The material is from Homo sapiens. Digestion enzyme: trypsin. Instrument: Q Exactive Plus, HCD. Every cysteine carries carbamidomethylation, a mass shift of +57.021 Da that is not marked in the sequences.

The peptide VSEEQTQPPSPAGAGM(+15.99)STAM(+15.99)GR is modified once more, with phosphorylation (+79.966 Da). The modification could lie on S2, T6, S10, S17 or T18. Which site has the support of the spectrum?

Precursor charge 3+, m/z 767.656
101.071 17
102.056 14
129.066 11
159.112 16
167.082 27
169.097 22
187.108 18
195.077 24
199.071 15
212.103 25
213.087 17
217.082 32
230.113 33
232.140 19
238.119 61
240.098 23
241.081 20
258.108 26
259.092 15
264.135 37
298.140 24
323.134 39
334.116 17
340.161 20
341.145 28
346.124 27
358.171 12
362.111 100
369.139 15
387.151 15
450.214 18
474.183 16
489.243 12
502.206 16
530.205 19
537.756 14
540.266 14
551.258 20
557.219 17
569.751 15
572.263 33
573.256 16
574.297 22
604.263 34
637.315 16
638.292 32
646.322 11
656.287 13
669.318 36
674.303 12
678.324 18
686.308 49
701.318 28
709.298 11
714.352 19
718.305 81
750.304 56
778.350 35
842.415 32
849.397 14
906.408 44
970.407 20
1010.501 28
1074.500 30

b(6) at 674.303 and y(15)²⁺ at 750.304 will fit S10 but will not fit T6. When tested against y(12)²⁺ at 569.751, y(6) at 638.292 and y(10) at 970.407, the placement at S10 holds and the placement at S17 does not. Putting the modification on S10 matches b(2) at 187.108, b(5) at 573.256 and y(15)²⁺ at 750.304; putting it on S2 does not. The residue carrying it is S10: VSEEQTQPPS(+79.97)PAGAGM(+15.99)STAM(+15.99)GR.

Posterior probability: 99%
Ion assignments:
  101.071 Q immonium
  102.056 E immonium
  159.112 a(2)
  169.097 b(2)-H2O
  187.108 b(2)
  232.140 y(2)
  298.140 b(3)-H2O
  340.161 internal QTQ-H2O
  346.124 internal SEE
  358.171 internal QTQ
  362.111 internal PPS(+79.97)
  369.139 internal EEQ-H2O
  387.151 internal EEQ
  450.214 y(4)
  474.183 internal SEEQ
  530.205 internal PPS(+79.97)PA
  537.756 y(12)-CH4SO²⁺
  551.258 y(5)
  569.751 y(12)²⁺
  573.256 b(5)
  574.297 y(6)-CH4SO
  604.263 y(13)-H3PO4²⁺
  638.292 y(6)
  656.287 b(6)-H2O
  674.303 b(6)
  701.318 y(15)-H3PO4²⁺
  718.305 y(15)-CH4SO²⁺
  750.304 y(15)²⁺
  778.350 y(8)-CH4SO
  906.408 y(10)-CH4SO
  970.407 y(10)
  1074.500 y(12)-CH4SO